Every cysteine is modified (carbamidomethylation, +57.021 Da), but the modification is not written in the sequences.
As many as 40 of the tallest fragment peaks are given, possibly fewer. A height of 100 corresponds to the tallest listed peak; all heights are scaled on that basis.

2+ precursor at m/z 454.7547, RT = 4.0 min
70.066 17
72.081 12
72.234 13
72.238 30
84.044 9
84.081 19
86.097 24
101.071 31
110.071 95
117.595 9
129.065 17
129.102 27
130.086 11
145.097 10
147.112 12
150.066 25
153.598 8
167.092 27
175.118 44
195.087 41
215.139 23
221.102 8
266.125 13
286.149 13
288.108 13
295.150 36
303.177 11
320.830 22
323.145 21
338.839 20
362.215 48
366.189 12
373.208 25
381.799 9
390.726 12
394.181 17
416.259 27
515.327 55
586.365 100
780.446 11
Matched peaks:
72.081  V immonium
84.044  Q-NH3 immonium
86.097  L/I immonium
101.071  a2
110.071  H immonium
129.065  b2
167.092  int GH-CO
175.118  y1
195.087  int GH
266.125  int AGH
286.149  y2-NH3
295.150  a4
303.177  y2
323.145  b4
362.215  y6^2
366.189  a5
390.726  y7^2
394.181  b5
416.259  y3
515.327  y4
586.365  y5
780.446  y7
Rank 1: GAGHAVIQR
Certainty: 99%
PTMs: none
Calculated monoisotopic mass: 907.4988 Da
Mass error: -4.3 ppm
Matched intensity: 69%
Cleavages seen: 7 of 8
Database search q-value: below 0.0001
Order not shown by the fragments: G1-A2

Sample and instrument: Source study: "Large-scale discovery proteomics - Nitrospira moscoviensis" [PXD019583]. organism=Nitrospira moscoviensis. Sample details: run type: fraction series; strain: M-1; genome: NZ_CP011801.1; material: cells; medium: NOB mineral salts medium with nitrite; setting: membrane bioreactor, steady state; extract: soluble protein fraction, high pH reversed-phase fractionated; fraction: high pH fraction 8. The digest was prepared with trypsin. Instrument | Q Exactive.